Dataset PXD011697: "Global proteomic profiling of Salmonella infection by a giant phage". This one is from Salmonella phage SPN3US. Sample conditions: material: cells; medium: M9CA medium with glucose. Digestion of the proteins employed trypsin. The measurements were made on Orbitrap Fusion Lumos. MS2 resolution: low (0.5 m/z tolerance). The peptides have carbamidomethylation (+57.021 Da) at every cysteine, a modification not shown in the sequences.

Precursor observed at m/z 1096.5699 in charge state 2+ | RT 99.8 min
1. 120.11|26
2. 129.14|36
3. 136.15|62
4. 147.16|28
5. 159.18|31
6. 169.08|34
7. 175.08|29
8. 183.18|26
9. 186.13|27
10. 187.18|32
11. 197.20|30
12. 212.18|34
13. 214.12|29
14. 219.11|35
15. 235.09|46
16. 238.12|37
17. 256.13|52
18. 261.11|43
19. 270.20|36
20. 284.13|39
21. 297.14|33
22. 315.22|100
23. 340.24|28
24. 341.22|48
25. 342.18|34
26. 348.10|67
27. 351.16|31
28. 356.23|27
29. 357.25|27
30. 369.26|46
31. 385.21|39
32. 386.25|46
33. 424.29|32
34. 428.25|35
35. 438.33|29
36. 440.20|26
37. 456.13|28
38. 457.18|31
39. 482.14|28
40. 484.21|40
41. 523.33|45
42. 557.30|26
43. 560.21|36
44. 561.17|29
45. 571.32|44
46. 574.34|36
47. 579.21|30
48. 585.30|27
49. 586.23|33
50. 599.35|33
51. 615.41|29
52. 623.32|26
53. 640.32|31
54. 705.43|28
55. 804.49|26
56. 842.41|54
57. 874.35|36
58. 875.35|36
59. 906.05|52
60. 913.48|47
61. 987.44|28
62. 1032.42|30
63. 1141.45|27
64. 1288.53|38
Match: VSTGSLIM(ox)VFEVAGEAGAAAPAK 0.90
Formula: C96H158N24O32S
Theoretical neutral mass: 2191.1195 Da
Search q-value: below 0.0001
Measured neutral mass: 2191.125 Da
Order not shown by the fragments: V1-S2, T3-V9, E11-V12, G14-A16, G17-A18, P21-A22
Peak identities: Imm-F (120.11), y1-H2O (129.14), y1 (147.16), a2 (159.18), b2-H2O (169.08), b2 (187.18), b3-H2O (270.20), y3 (315.22), y4 (386.25), y5-NH3 (440.20), y5 (457.18), y13^2 (571.32), y7 (585.30), y10 (842.41), y11 (913.48), y13 (1141.45), y14 (1288.53)